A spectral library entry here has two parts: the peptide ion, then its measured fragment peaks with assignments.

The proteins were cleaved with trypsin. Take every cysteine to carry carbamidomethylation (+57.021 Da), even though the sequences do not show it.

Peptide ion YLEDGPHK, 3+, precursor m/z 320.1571
86.092 2
86.099 2 immonium L/I
91.054 1
130.082 1
136.073 20 immonium Y
143.114 2
147.045 2
147.110 3 y1
201.125 1
215.136 7
227.065 2
227.139 2
243.133 4
244.164 3
249.158 16 a2
266.160 1 y2-H2O
272.149 2
272.162 3
277.153 8 b2
284.173 3 y2
292.144 2
305.149 1
306.488 1
328.205 1
333.177 2
341.650 2
369.221 9
379.173 1
381.223 3 y3
389.239 7
407.179 1
411.225 1
438.240 10
438.244 8 y4
457.235 4
457.256 1
470.267 1
480.256 2
490.195 1
490.210 1
506.266 2
518.208 1
521.225 4 b4
535.258 3 y5-H2O
536.207 3
553.256 9
553.268 3 y5
553.283 12
586.803 1
621.311 2
623.280 2
627.312 1
640.308 3
649.286 1
664.304 24 y6-H2O
682.314 8 y6
682.325 5
682.333 6
683.305 2
683.308 3
795.400 29 y7
811.390 2
958.458 100 prec
1172.627 3
Posterior probability: 0.99

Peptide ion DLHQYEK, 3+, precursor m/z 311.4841
84.083 13
86.098 24 immonium L/I
88.040 11 a1
106.033 7
110.073 7 immonium H
129.101 18 y1-H2O
130.086 11 y1-NH3
136.074 10 immonium Y
141.101 7
147.109 23
166.083 7
201.118 36
201.131 9
221.080 17
226.154 12
233.146 8
244.163 91
250.970 9
251.148 8
258.139 39
258.160 7
268.082 13
268.092 34
276.156 22 y2
286.100 25
291.480 7
303.139 8
315.200 75
331.135 8
331.231 10
366.155 10
381.176 70
384.165 8
399.188 79
400.179 11
428.292 11
436.075 9
439.220 16 y3
459.201 7
484.268 12
512.269 96
512.291 18
513.263 14
531.235 8
535.227 10
550.260 11
558.235 7
567.278 10 y4
577.237 10
583.310 8
622.353 9
651.276 9
669.294 46
686.322 7 y5-H2O
704.338 85 y5
714.322 7
817.422 28 y6
826.468 38
827.399 15
827.490 9
897.402 26
912.521 10
915.430 12
932.445 100 prec
Posterior probability: 0.99